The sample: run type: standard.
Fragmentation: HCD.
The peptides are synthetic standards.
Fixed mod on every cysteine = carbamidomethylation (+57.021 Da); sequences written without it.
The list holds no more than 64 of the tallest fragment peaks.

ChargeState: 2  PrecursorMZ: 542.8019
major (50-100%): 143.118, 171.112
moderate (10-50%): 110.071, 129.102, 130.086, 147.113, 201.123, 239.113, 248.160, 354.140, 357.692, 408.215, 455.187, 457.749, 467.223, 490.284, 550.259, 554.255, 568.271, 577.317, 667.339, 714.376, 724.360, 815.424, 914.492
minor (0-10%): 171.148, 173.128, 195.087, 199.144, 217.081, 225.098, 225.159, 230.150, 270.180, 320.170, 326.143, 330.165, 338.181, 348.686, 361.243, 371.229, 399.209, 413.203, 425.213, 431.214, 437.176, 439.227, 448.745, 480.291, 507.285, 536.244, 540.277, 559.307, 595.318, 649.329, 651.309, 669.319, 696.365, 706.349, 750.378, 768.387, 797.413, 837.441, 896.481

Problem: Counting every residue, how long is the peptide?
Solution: Number of residues: 10.

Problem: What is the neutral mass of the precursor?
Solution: Neutral mass = 2 × (m/z − 1.00728) = 1083.589 Da.

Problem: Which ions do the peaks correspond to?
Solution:
147.11 y(1)
248.16 y(2)
361.24 y(3)
490.28 y(4)
577.32 y(5)
714.38 y(6)
357.69 y(6) 2+
815.42 y(7)
408.22 y(7) 2+
914.49 y(8)
457.75 y(8) 2+
507.29 y(9) 2+
171.11 b(2)
270.18 b(3)
371.23 b(4)
595.32 b(6)
724.36 b(7)
837.44 b(8)
129.10 y(1)-H2O
130.09 y(1)-NH3
230.15 y(2)-H2O
559.31 y(5)-H2O
696.37 y(6)-H2O
348.69 y(6)-H2O 2+
797.41 y(7)-H2O
399.21 y(7)-H2O 2+
896.48 y(8)-H2O
448.75 y(8)-H2O 2+
706.35 b(7)-H2O
143.12 a(2)
171.15 int(VV-CO)
173.13 int(VT-CO)
199.14 int(VV)
201.12 int(VT)
217.08 int(SE)
225.10 int(HS)
239.11 int(TH)
320.17 int(VTH-H2O)
326.14 int(THS)
330.17 int(SEI)
338.18 int(VTH)
354.14 int(HSE)
425.21 int(VTHS)
431.21 int(SEIT)
455.19 int(THSE)
467.22 int(HSEI)
110.07 immonium H

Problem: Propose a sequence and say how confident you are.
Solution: AVVTHSEITK, very high

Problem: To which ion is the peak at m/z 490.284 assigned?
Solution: m/z: 490.284 | Ion: y(4) | Description: the last 4 residues (EITK), charge 1+

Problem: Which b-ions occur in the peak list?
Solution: b2, b3, b4, b6, b7 and b8.

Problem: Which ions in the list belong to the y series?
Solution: y1, y2, y3, y4, y5, y6, y7, y8 and y9.

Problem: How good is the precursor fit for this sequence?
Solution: Against the calculated m/z of 542.8035, the error is -2.9 ppm.